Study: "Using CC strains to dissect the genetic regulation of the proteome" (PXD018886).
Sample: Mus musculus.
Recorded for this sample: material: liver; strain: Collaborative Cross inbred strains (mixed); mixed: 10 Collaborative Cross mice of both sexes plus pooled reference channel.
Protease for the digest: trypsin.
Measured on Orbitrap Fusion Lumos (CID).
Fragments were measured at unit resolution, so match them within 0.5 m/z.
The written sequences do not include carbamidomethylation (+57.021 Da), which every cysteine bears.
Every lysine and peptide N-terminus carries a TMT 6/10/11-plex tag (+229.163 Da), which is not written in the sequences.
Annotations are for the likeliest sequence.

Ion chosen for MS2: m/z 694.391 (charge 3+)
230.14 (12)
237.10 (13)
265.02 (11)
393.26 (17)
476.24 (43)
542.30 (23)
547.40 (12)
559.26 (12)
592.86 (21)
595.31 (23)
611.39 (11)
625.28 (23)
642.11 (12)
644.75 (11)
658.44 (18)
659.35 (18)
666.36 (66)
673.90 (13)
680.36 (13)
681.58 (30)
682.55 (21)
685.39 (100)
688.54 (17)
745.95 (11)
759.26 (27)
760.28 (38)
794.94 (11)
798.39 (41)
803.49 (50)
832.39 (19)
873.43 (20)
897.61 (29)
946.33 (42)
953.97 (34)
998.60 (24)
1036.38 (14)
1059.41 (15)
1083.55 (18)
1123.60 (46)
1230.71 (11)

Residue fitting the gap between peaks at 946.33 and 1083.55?
Taking the difference yields 137.22, in agreement with histidine (H), residue mass 137.06.

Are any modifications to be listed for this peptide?
The answer is no.

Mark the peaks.
ion	m/z
y4	476.24
y7	832.39
y8	946.33
y9	1083.55
y9++	542.30
y10++	592.86
y11++	642.11
b4	685.39
b5	798.39
b6	897.61
b7	998.60
b9++	625.28
b11++	745.95
b12++	803.49
b15++	953.97
b10-H2O++	680.36
b12-NH3++ or b12-H2O++	794.94
prec-H2O+++	688.54

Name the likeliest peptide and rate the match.
LQTLIVTHNQLDSVDR
Probability: 0.99
Also possible: none close

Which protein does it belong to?
Leucine-rich repeat-containing protein 25 (Lrrc25, Q8K1T1), residues 91 to 106.

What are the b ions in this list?
b4, b5, b6, b7, b9, b11, b12 and b15.